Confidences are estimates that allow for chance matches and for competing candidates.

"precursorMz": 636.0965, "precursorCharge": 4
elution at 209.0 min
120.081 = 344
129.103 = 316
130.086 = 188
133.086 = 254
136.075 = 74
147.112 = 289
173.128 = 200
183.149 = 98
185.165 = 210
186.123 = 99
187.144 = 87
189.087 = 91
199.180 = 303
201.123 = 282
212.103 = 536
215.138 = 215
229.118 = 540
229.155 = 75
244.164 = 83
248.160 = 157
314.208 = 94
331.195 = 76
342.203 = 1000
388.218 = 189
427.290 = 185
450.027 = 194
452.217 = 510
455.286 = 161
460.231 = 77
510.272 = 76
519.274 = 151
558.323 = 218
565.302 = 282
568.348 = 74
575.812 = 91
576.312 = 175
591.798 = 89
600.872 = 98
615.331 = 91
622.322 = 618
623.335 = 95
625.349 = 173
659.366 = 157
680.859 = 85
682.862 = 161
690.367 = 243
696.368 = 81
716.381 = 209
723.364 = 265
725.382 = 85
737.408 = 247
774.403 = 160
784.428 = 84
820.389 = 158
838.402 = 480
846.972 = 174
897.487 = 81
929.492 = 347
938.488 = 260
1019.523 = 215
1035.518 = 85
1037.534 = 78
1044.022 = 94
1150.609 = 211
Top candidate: IDIIPNPQERTLTLVDTGIGM(ox)TK (prob. 0.99)
Molecular formula: C110H189N29O37S
Bonds covered: 11 of 22
Taxon: Homo sapiens
Peak identities: y1 +K (147.112); y2 +T (248.160); y4 +GM(ox) (452.217); y5 +I (565.302); y6 +G (622.322); y7 +T (723.364); y8 +D (838.402); y17++ (938.488); y19+++ +PN (696.368); b2 +ID (229.118); b3 +I (342.203); b4 +I (455.286); y1-H2O (129.103); y1-NH3 (130.086); y3-CH4SO (331.195); y4-CH4SO (388.218); y6-CH4SO (558.323); y8-CH4SO (774.403); y8-H2O (820.389); y9-H2O++ (460.231); y17-H2O++ (929.492); b13-H2O++ (737.408); a2 (201.123); a3 (314.208); a4 (427.290); int(TL-CO) (187.144); int(PN) (212.103); int(TL) (215.138)

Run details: The sample is from Homo sapiens. Peptides were generated by digestion with trypsin. Precursor fragmentation: HCD.